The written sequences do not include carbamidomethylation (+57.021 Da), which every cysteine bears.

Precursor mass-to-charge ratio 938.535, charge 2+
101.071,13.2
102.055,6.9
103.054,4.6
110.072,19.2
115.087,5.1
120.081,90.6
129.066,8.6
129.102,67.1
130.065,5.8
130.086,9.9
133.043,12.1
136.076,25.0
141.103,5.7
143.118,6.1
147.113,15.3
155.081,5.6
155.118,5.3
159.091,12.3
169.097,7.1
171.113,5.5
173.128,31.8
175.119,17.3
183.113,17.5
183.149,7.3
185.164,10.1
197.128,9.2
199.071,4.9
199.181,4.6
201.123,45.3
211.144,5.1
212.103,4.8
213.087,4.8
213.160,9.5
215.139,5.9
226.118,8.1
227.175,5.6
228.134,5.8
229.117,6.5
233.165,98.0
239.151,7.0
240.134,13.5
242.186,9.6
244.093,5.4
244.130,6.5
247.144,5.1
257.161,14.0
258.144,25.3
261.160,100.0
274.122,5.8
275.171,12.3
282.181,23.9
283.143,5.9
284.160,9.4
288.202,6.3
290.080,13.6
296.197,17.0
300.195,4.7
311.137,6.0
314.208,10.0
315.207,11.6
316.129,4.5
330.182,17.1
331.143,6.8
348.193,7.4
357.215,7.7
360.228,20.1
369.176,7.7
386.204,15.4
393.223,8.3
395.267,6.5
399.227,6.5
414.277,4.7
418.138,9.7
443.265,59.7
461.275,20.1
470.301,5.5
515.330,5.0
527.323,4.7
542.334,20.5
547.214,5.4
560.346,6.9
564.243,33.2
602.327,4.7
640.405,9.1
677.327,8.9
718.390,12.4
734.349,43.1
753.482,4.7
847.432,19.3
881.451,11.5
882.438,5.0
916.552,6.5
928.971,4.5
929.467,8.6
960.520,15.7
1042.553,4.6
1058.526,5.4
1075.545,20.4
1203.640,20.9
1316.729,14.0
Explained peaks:
m/z 147.113: y1
m/z 275.171: y2
m/z 564.243: y4
m/z 677.327: y5
m/z 734.349: y6
m/z 847.432: y7
m/z 960.520: y8
m/z 1075.545: y9
m/z 1203.640: y10
m/z 602.327: y10^2
m/z 1316.729: y11
m/z 261.160: b2
m/z 360.228: b3
m/z 461.275: b4
m/z 560.346: b5
m/z 916.552: b8
m/z 129.102: y1-H2O
m/z 130.086: y1-NH3
m/z 257.161: y2-H2O
m/z 258.144: y2-NH3
m/z 386.204: y3-H2O
m/z 547.214: y4-NH3
m/z 1058.526: y9-NH3
m/z 443.265: b4-H2O
m/z 542.334: b5-H2O
m/z 233.165: a2
m/z 143.118: int LG-CO
m/z 171.113: int LG
m/z 173.128: int VT-CO
m/z 183.113: int VT-H2O
m/z 185.164: int LV-CO
m/z 199.181: int LL-CO
m/z 201.123: int VT
m/z 213.160: int LV
m/z 227.175: int LL
m/z 229.117: int DL
m/z 242.186: int IK
m/z 244.130: int KD
m/z 274.122: int LC
m/z 290.080: int CE
m/z 296.197: int LVT-H2O
m/z 314.208: int LVT
m/z 331.143: int GLC
m/z 357.215: int IKD
m/z 399.227: int DLLG
m/z 418.138: int CEQ
m/z 470.301: int IKDL
m/z 101.071: imm Q
m/z 102.055: imm E
m/z 120.081: imm F
m/z 133.043: imm C(cam)
Proposed peptide: FLVTVIKDLLGLCEQK
Conf.: 99%
PTMs: only the fixed ones
Formula: C86H146N20O24S
Calculated mass: 1875.0540 Da
Backbone bonds with an ion: 13 of 15
From protein: Exportin-1 (XPO1, O14980)
Residues: 516-531
Taxon: Homo sapiens
Precursor neutral mass: 1875.055 Da

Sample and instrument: Sampled organism(s): Homo sapiens. Recorded for this sample: material: primary fibroblasts; treatment: untreated control; extract: cytoplasmic fraction; method: LC-MS/MS data-dependent, Q Exactive, label-free. Protease for the digest: trypsin. The data were collected using HCD fragmentation.